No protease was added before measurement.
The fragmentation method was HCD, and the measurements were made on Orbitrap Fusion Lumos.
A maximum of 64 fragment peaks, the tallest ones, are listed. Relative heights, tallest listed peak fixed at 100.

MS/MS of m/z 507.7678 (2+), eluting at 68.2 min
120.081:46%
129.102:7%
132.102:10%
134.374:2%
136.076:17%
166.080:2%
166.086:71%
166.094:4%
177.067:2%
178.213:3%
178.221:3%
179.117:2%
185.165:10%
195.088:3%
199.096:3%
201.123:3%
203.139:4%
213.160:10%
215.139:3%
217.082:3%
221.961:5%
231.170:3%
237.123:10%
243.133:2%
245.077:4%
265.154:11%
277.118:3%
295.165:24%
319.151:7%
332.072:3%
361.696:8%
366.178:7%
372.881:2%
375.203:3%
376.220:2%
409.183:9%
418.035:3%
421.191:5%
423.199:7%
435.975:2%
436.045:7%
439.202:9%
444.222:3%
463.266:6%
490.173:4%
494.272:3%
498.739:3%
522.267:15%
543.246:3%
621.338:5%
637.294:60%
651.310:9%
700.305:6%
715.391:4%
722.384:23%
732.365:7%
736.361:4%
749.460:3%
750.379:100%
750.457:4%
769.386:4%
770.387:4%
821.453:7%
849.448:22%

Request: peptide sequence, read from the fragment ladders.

The 2+ precursor ion, m/z 507.7678, has neutral mass 1013.521 Da.

b series, N-terminal end first, starting from the mass of a proton (1.007):
b? 366.178: +365.171 = an unread stretch
b? 423.199: +57.021 = G
b? 522.267: +99.068 = V
b? 637.294: +115.027 = D
b? 750.379: +113.085 = L/I
b? 849.448: +99.069 = V
Beyond the last b ion, up to the whole peptide (MH+, less water): 147.07 = F

Sequence with mass gaps: [365.171]GVDLVF. L = Leu or Ile.

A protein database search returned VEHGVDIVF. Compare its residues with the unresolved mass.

The gap of 365.171 is VEH, calculated 365.170.
Peptide mass: 1013.518 Da (calculated).

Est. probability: 0.99
Ions assigned: 120.08 = immonium F | 166.09 = y1 | 185.17 = int IV-28 | 195.09 = int HG | 201.12 = a2 | 213.16 = int IV | 265.15 = y2 | 319.15 = b6(2+) | 366.18 = b3 | 409.18 = int HGVD | 423.20 = b4 | 494.27 = a5 | 522.27 = b5 | 637.29 = b6 | 722.38 = a7 | 732.37 = b7-18 | 750.38 = b7 | 821.45 = a8 | 849.45 = b8